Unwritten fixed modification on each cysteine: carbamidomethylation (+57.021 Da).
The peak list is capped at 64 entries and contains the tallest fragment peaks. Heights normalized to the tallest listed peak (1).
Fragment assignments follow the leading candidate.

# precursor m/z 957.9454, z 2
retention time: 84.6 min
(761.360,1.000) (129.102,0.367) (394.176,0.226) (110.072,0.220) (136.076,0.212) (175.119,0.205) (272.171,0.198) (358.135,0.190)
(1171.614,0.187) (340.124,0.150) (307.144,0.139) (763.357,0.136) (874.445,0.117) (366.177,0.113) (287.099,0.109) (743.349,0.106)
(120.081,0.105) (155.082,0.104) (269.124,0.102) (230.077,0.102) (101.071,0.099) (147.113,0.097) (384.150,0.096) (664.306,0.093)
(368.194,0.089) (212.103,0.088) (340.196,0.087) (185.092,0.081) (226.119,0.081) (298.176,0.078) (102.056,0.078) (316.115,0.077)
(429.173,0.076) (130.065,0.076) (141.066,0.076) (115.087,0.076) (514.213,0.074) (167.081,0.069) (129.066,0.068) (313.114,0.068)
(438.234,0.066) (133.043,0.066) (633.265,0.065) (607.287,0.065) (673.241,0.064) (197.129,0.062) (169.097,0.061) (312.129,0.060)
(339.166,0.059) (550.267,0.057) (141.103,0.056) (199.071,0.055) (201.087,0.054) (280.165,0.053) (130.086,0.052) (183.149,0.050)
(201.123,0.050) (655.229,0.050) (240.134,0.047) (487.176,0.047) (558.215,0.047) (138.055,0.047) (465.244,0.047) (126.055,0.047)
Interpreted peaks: 147.113 is y1 +K, 307.144 is y2 +C, 394.176 is y3 +S, 550.267 is y5 +GV, 607.287 is y6 +G, 664.306 is y7 +G, 761.360 is y8 +P, 874.445 is y9 +L, 1171.614 is y12 +PSL, 129.066 is b2 +AG, 358.135 is b5 +GGD, 429.173 is b6 +A, 558.215 is b7 +E, 673.241 is b8 +D, 129.102 is y1-18, 130.086 is y1-17, 743.349 is y8-18, 340.124 is b5-18, 655.229 is b8-18, 101.071 is a2, 141.103 is internal-AP-28, 155.082 is internal-PG, 167.081 is internal-PS-18, 169.097 is internal-AP, 185.092 is internal-PS, 201.087 is internal-AE, 201.123 is internal-SL, 212.103 is internal-PGG, 230.077 is internal-GGD, 269.124 is internal-PGGG, 280.165 is internal-PSL-18, 287.099 is internal-GGGD, 298.176 is internal-PSL, 316.115 is internal-DAE, 368.194 is internal-PGGGV, 102.056 is imm E, 133.043 is imm C(cam)
Assignment: AGGGDAEDAPSLLPGGGVSCK, near certain
Mods: only the fixed ones; Calculated mass: 1913.8789 Da; Precursor error: -1.4 ppm; Intensity explained: 65%; Bonds covered: 14 of 20; Protein match: Nuclear body protein SP140 (SP140, Q13342); Residues: 205-225; Taxon: Homo sapiens; Precursor neutral mass: 1913.876 Da; Order not shown by the fragments: A1-G2, G3-D5, P10-L12, G17-V18

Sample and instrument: The material is from Homo sapiens. The sample: material: peripheral blood mononuclear cells; treatment: untreated control; extract: nuclear proteins; method: Q Exactive LC-MS/MS. Digested with trypsin. Fragmentation mode: HCD.